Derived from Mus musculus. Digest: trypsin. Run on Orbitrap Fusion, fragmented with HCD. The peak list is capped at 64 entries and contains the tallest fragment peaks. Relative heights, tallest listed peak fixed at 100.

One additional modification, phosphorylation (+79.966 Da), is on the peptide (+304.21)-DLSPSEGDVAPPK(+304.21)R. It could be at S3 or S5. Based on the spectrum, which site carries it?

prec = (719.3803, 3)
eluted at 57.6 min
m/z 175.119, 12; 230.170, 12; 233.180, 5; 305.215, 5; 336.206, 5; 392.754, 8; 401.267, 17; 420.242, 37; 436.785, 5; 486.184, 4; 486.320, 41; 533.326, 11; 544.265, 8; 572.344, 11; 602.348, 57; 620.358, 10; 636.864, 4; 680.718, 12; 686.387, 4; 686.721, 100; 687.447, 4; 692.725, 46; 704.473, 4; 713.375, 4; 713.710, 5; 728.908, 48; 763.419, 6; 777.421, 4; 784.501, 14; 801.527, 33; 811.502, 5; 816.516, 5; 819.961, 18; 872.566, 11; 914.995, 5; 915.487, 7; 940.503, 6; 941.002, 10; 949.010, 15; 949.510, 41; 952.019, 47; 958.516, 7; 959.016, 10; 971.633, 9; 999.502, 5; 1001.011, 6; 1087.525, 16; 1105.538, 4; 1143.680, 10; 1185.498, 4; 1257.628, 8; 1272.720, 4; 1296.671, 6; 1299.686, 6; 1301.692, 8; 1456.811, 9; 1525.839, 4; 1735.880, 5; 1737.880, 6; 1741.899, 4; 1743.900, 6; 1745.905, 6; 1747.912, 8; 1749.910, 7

The modification sits at S3, so the peptide is (+304.21)-DLS(+79.97)PSEGDVAPPK(+304.21)R. Localization to S3 is in line with y11 2+ at 728.908 and y11 at 1456.811; localization to S5 is not.

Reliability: confident
Identified fragments:
| m/z | ion |
|---|---|
| 175.12 | y1 |
| 704.47 | y3 |
| 801.53 | y4 |
| 401.27 | y4 2+ |
| 872.57 | y5 |
| 436.79 | y5 2+ |
| 971.63 | y6 |
| 486.32 | y6 2+ |
| 1143.68 | y8 |
| 572.34 | y8 2+ |
| 1272.72 | y9 |
| 636.86 | y9 2+ |
| 1456.81 | y11 |
| 728.91 | y11 2+ |
| 420.24 | b1 |
| 533.33 | b2 |
| 1185.50 | b8 |
| 687.45 | y3-NH3 |
| 784.50 | y4-NH3 |
| 392.75 | y4-NH3 2+ |
| 1525.84 | y12-H3PO4 |
| 763.42 | y12-H3PO4 2+ |
| 819.96 | y13-H3PO4 2+ |
| 602.35 | b3-H3PO4 |
| 1087.53 | b8-H3PO4 |
| 1257.63 | b10-H3PO4 |
| 686.72 | p-H3PO4 3+ |
| 713.38 | p-H2O 3+ |
| 713.71 | p-NH3 3+ |
| 486.18 | int PSEGD |
| 305.22 | tag ion |